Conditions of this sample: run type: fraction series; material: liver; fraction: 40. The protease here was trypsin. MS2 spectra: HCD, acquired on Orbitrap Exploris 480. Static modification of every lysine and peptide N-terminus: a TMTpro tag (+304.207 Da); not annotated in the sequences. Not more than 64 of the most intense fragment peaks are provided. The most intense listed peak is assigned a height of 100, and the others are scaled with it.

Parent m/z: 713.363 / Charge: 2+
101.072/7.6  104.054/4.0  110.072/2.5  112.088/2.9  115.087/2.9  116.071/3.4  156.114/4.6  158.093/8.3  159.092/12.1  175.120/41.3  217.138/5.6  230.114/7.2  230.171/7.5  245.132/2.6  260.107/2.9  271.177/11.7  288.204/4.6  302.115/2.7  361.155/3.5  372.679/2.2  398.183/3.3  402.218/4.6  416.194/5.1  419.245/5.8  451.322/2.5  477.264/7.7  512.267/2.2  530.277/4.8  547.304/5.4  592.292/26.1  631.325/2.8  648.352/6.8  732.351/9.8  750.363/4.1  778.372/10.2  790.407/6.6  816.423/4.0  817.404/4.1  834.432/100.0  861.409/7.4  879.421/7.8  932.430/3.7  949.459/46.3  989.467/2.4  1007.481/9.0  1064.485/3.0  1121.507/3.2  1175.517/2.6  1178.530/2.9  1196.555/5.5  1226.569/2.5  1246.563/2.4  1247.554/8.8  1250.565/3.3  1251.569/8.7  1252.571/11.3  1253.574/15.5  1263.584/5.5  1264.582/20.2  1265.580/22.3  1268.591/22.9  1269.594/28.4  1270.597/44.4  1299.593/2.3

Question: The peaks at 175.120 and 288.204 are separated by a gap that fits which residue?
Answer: gap=113.084; residue=leucine or isoleucine (L/I); residue mass=113.084

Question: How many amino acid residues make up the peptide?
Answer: 9 residues in total.

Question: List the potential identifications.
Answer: GDDWTQMLR (99%)

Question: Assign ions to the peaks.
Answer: {"imm(Q)": 101.07, "imm(M)": 104.05, "imm(R-NH3)": 112.09, "y1-NH3": 158.09, "imm(W)": 159.09, "y1": 175.12, "int(ML-CO)": 217.14, "int(TQ)": 230.11, "int(ML)": 245.13, "int(QM)": 260.11, "y2-NH3": 271.18, "y2": 288.20, "int(DW)": 302.12, "int(TQM)": 361.16, "int(WTQ-H2O)": 398.18, "y3-NH3": 402.22, "int(WTQ)": 416.19, "y3": 419.25, "b2": 477.26, "y4-NH3": 530.28, "y4": 547.30, "b3": 592.29, "y5-NH3": 631.33, "y5": 648.35, "b4": 778.37, "y6-H2O": 816.42, "y6-NH3": 817.40, "y6": 834.43, "b5-H2O": 861.41, "b5": 879.42, "y7-NH3": 932.43, "y7": 949.46, "b6-H2O": 989.47, "b6": 1007.48, "y8": 1064.49}